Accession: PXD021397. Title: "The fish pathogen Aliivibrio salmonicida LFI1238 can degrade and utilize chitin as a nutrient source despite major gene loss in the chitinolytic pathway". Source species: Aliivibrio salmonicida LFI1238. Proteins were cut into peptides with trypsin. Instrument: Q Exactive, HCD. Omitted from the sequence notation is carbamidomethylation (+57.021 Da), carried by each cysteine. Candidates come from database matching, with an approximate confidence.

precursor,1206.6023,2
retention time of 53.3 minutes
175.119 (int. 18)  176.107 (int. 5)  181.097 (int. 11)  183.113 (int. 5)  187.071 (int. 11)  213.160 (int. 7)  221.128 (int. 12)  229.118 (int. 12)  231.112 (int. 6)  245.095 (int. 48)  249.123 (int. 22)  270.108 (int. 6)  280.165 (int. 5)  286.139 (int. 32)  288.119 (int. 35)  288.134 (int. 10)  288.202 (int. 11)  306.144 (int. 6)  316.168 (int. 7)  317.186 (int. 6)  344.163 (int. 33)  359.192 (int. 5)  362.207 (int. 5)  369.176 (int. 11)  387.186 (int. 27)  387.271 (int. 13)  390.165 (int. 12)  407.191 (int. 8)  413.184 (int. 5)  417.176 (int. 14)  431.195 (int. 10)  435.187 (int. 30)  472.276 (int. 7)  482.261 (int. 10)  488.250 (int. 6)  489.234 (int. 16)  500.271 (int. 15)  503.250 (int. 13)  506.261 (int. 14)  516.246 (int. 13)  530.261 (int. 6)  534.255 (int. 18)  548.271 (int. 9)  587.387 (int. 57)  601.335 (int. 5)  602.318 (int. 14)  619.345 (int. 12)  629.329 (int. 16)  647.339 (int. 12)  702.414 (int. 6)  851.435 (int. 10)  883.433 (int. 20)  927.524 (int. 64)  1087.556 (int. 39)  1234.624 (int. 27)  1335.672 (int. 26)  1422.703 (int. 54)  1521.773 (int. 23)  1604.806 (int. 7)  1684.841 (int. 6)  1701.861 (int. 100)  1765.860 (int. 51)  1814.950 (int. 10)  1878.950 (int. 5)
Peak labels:
mz,ion
175.119,y1
288.202,y2
387.271,y3
587.387,y5
702.414,y6
927.524,y8
1087.556,y9
1234.624,y10
1335.672,y11
1422.703,y12
1521.773,y13
1765.860,y15
883.433,y15^2
1878.950,y16
249.123,b2
306.144,b3
435.187,b4
534.255,b5
647.339,b6
1604.806,y14-CH4SO
1701.861,y15-CH4SO
851.435,y15-CH4SO^2
1814.950,y16-CH4SO
231.112,b2-H2O
288.134,b3-H2O
417.176,b4-H2O
516.246,b5-H2O
629.329,b6-H2O
221.128,a2
407.191,a4
506.261,a5
619.345,a6
187.071,internal-GE
213.160,internal-VL
229.118,internal-EV
245.095,internal-PM(ox)
270.108,internal-TGE-H2O
286.139,internal-GEV
288.119,internal-TGE
344.163,internal-PM(ox)V
387.186,internal-TGEV
431.195,internal-PM(ox)VS
Possible identities:
1. FTGEVLPM(ox)VSTFCPQDSIVLR (99%)
Modified residues: oxidation on M8; Monoisotopic mass: 2411.1865 Da; Error: +1.5 ppm; Share of listed intensity explained: 84%; Cleavages seen: 16 of 20; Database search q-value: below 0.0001; Protein: Aminotransferase (VSAL_II0078, B6EQ64); Measured neutral mass: 2411.190 Da; Order not shown by the fragments: F1-T2, P7-M8, P14-Q15, S17-I18